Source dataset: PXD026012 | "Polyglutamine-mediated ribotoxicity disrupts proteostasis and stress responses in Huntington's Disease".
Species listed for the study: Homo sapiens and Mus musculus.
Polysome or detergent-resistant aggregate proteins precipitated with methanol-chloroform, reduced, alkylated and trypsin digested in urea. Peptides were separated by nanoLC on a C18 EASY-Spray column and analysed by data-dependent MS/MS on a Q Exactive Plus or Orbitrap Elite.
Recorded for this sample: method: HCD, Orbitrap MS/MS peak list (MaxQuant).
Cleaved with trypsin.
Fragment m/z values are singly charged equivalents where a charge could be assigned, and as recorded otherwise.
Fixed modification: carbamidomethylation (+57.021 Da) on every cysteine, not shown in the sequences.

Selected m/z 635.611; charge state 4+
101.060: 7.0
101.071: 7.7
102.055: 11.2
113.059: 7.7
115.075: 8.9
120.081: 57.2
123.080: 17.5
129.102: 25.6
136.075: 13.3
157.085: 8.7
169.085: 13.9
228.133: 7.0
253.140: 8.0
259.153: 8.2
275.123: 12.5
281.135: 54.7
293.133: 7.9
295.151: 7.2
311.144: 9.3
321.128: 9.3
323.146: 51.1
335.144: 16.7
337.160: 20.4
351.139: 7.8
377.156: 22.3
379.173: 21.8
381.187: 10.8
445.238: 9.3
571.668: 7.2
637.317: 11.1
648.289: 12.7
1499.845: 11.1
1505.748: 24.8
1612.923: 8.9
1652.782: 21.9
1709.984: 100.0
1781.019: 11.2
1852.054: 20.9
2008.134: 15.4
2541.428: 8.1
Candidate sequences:
- SPFTVGVAAPLDLSKIKLNGLENR, probability 45%
- SPFTVGVAAPLDLSKIKINGLENR, probability 45%
The sequence fits with Ile and with Leu.
Measured neutral mass: 2538.415 Da
Annotated peaks for the first candidate: 1499.845 (y13), 1612.923 (y14), 1709.984 (y15), 1781.019 (y16), 1852.054 (y17), 2008.134 (y19), 228.133 (internal GVA), 445.238 (internal PFTV), 102.055 (Imm-E), 120.081 (Imm-F)